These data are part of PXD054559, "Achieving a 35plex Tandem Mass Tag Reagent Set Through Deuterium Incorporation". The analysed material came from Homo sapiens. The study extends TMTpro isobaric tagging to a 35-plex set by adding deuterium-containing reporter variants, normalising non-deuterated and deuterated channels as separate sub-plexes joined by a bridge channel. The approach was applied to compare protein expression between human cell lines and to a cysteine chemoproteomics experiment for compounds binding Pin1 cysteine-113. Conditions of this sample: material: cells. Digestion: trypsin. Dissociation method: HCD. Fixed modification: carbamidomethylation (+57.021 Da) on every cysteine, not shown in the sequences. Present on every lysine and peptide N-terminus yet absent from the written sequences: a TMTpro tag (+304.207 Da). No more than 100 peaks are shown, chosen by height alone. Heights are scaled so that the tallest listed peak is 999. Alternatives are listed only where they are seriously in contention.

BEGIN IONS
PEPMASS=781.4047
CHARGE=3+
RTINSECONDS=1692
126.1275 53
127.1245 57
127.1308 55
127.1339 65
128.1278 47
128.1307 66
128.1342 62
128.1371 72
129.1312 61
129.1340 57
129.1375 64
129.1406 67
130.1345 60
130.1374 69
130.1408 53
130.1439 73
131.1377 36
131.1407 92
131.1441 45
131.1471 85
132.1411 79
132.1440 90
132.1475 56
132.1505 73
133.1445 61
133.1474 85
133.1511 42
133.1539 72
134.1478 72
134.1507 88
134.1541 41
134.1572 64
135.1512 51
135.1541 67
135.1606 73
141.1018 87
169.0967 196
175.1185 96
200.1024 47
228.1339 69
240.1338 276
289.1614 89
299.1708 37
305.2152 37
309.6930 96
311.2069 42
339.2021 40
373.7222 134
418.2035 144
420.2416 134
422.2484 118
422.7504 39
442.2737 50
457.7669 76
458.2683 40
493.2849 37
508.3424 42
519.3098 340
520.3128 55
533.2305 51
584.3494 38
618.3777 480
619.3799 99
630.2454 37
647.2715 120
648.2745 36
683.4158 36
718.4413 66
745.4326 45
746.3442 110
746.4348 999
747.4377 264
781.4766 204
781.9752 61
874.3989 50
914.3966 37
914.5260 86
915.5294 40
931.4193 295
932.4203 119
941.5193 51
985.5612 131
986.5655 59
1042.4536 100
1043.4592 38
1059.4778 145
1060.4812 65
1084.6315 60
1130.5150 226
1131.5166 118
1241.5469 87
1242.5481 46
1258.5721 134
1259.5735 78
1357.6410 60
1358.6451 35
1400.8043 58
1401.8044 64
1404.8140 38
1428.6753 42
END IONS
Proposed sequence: DVVQPAAVQAQGQVNDENR (near certain, 99%)
PTMs: only the fixed ones; Chemical formula: C91[13C]7H161N29[15N]2O35; Error: -1.0 ppm; Source protein: Protein LSM14 homolog B (LSM14B, Q9BX40); Cleavage: one end was not made by the enzyme; Residues the ladder does not order: P5-A6
Identified fragments: 126.1275 reporter ion, 127.1245 reporter ion, 127.1308 reporter ion, 127.1339 reporter ion, 128.1278 reporter ion, 128.1307 reporter ion, 128.1342 reporter ion, 128.1371 reporter ion, 129.1312 reporter ion, 129.1340 reporter ion, 129.1375 reporter ion, 129.1406 reporter ion, 130.1345 reporter ion, 130.1374 reporter ion, 130.1408 reporter ion, 130.1439 reporter ion, 131.1377 reporter ion, 131.1407 reporter ion, 131.1441 reporter ion, 131.1471 reporter ion, 132.1411 reporter ion, 132.1440 reporter ion, 132.1475 reporter ion, 132.1505 reporter ion, 133.1445 reporter ion, 133.1474 reporter ion, 133.1511 reporter ion, 133.1539 reporter ion, 134.1478 reporter ion, 134.1507 reporter ion, 134.1541 reporter ion, 134.1572 reporter ion, 135.1512 reporter ion, 135.1541 reporter ion, 135.1606 reporter ion, 141.1018 int. PA-28, 169.0967 int. PA, 175.1185 y1, 200.1024 int. QA, 228.1339 int. VQ, 240.1338 int. PAA, 289.1614 y2, 299.1708 int. AVQ, 305.2152 tag ion, 339.2021 int. PAAV, 418.2035 y3, 420.2416 b1, 519.3098 b2, 520.3128 b2 13C, 533.2305 y4, 618.3777 b3, 619.3799 b3 13C, 630.2454 y5-17, 647.2715 y5, 648.2745 y5 13C, 718.4413 a4, 746.3442 y6, 746.4348 b4, 747.4377 b4 13C, 874.3989 y7, 914.3966 y8-17, 914.5260 b6, 915.5294 b6 13C, 931.4193 y8, 932.4203 y8 13C, 985.5612 b7, 986.5655 b7 13C, 1042.4536 y9-17, 1043.4592 y9-17 13C, 1059.4778 y9, 1060.4812 y9 13C, 1084.6315 b8, 1130.5150 y10, 1131.5166 y10 13C, 1241.5469 y11-17, 1242.5481 y11-17 13C, 1258.5721 y11, 1259.5735 y11 13C, 1357.6410 y12, 1358.6451 y12 13C, 1428.6753 y13